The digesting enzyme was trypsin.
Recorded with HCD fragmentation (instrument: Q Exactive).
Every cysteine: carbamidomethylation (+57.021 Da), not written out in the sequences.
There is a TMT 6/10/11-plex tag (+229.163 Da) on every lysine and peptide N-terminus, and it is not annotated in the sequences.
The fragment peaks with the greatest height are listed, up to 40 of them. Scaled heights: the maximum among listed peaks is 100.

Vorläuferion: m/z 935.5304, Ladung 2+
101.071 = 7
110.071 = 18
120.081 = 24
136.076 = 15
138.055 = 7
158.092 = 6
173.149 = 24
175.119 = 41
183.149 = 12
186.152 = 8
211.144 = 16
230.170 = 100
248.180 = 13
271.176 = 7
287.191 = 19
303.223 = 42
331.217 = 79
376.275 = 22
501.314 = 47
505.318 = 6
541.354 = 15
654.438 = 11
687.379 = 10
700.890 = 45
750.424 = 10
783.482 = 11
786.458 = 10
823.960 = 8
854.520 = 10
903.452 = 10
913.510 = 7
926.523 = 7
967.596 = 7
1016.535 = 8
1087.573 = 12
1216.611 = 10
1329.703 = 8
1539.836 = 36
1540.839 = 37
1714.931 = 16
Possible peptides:
1. TPLLEALSEADNVLR	99%
Formula: C79[13C]4H141N20[15N]O27
Error: +2.8 ppm
Matched intensity: 68%
Backbone bonds with an ion: 9 of 14
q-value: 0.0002
Neutral mass: 1869.046 Da
Order not fixed by the main ion series: P2-L3, S8-E9, A10-D11, N12-L14
Fragment matches: y1-NH3 (158.092); y1 (175.119); PL-CO internal (183.149); PL internal (211.144); tag ion (230.170); y2-NH3 (271.176); a1 (303.223); b1 (331.217); y4 (501.314); b3 (541.354); b4 (654.438); y6 (687.379); b5 (783.482); b6 (854.520); y8 (903.452); prec-H2O²⁺ (926.523); b7 (967.596); y9 (1016.535); y10 (1087.573); y11 (1216.611); y12 (1329.703); y14 (1539.836); y14+i (1540.839)